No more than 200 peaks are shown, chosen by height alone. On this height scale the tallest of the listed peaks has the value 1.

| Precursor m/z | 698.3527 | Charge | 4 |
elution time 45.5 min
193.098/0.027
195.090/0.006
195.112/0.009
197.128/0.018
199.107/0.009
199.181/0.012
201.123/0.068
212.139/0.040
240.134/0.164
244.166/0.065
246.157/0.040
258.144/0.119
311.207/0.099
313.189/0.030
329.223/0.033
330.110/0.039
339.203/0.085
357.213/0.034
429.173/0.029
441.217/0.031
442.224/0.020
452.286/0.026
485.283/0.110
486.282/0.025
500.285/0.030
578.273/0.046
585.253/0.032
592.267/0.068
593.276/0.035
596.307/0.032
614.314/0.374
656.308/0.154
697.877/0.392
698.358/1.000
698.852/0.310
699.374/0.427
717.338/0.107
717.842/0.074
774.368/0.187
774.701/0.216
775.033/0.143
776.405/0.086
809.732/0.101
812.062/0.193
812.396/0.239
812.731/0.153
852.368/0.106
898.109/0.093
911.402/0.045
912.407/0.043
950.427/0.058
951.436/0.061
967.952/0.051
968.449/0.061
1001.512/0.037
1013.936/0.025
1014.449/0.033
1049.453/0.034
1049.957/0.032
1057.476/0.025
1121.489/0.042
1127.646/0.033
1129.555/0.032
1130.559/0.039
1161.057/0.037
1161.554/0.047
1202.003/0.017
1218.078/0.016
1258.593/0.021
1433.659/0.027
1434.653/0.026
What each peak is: 201.123: TV internal; 240.134: b3-H2O; 258.144: b3; 313.189: PSK internal; 339.203: b4-H2O; 357.213: b4; 441.217: y3; 442.224: y3 13C; 452.286: b5-H2O; 485.283: b10 2+; 578.273: y4; 717.338: y12 2+; 717.842: y12 2+ 13C; 774.368: y20 3+; 774.701: y20 3+ 13C; 775.033: y20 3+ 13C2; 812.062: y21 3+; 812.396: y21 3+ 13C; 812.731: y21 3+ 13C2; 911.402: y15 2+; 967.952: y16 2+; 968.449: y16 2+ 13C; 1121.489: y9; 1161.057: y20 2+; 1161.554: y20 2+ 13C; 1258.593: y22-NH3 2+; 1433.659: y12; 1434.653: y12 13C
Leading candidate: VGTVIGSNKLEQMPSKEDAVEHFM(ox)K (90%)
Modifications: oxidation on M24
Theoretical neutral mass: 2789.3728 Da
Precursor error: +3.2 ppm
Share of listed intensity explained: 37%
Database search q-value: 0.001
Protein: Poly [ADP-ribose] polymerase (Parp1, Q921K2)
Species: Mus musculus
Observed mass: 2789.382 Da

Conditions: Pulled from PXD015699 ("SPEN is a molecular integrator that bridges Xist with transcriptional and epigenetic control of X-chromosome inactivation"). The sample originates from Mus musculus. Sample details: material: nuclear extract; extract: GFP-trap immunoprecipitate. The proteins were cleaved with trypsin. Fragment spectra were generated by HCD and measured on Q Exactive HF-X.